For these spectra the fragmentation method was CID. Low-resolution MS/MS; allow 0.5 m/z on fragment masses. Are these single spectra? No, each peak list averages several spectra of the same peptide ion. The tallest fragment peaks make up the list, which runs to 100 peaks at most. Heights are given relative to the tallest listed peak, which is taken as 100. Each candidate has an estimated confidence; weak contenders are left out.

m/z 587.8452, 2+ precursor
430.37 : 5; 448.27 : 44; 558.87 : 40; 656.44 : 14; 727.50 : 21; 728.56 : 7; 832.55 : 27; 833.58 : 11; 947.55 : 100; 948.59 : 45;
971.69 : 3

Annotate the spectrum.
430.37 is y4-H2O, 448.27 is y4, 656.44 is b6, 727.50 is b7, 728.56 is b7 13C, 832.55 is y8, 833.58 is y8 13C, 947.55 is y9, 948.59 is y9 13C, 971.69 is b9

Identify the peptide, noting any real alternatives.
1) VKDISLAPFGK (confidence 99%)

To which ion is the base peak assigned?
Ion y9 is the peak at m/z 947.55: the last 9 residues (DISLAPFGK), charge 1+.

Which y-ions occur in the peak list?
y4, y8 and y9.

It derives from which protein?
Adenosylhomocysteinase (PFE1050w, P50250), residues 8 to 18.